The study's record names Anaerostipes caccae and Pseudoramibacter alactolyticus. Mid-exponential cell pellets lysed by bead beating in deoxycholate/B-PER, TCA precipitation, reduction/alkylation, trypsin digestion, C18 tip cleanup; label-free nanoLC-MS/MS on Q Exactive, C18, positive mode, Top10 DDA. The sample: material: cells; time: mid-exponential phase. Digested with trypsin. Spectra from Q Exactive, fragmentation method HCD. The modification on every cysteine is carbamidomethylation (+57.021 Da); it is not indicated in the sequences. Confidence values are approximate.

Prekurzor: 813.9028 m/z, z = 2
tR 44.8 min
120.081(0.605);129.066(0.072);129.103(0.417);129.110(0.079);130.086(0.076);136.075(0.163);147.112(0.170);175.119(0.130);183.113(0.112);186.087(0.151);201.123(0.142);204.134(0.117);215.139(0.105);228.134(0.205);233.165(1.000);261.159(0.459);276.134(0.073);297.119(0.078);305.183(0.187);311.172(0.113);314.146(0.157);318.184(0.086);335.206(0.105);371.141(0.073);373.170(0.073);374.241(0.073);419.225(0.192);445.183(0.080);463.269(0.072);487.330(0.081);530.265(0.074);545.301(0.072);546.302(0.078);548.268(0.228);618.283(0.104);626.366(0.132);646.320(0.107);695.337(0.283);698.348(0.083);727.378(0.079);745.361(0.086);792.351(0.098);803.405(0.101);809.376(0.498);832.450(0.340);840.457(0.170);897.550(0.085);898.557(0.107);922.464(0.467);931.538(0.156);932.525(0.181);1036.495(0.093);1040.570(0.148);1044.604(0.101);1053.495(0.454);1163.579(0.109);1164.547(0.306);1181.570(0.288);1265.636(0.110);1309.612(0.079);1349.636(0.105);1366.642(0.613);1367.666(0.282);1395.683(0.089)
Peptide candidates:
1) FIGQQMLNFENTGK 0.99
Chemical formula: C72H111N19O22S | Precursor error: +2.4 ppm | Bonds covered: 12 of 13 | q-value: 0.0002 | Organism: Anaerostipes caccae | Order taken from the database: F1-I2
Ion assignments: 147.11 [y1+], 204.13 [y2+], 305.18 [y3+], 419.23 [y4+], 548.27 [y5+], 695.34 [y6+], 809.38 [y7+], 922.46 [y8+], 1053.50 [y9+], 1181.57 [y10+], 1309.61 [y11+], 1366.64 [y12+], 261.16 [b2+], 318.18 [b3+], 129.10 [y1-H2O+], 130.09 [y1-NH3+], 530.27 [y5-H2O+], 792.35 [y7-NH3+], 1164.55 [y10-NH3+], 233.17 [a2+], 186.09 [int(GQ)], 228.13 [int(LN)], 314.15 [int(GQQ)], 445.18 [int(GQQM)], 120.08 [imm. F]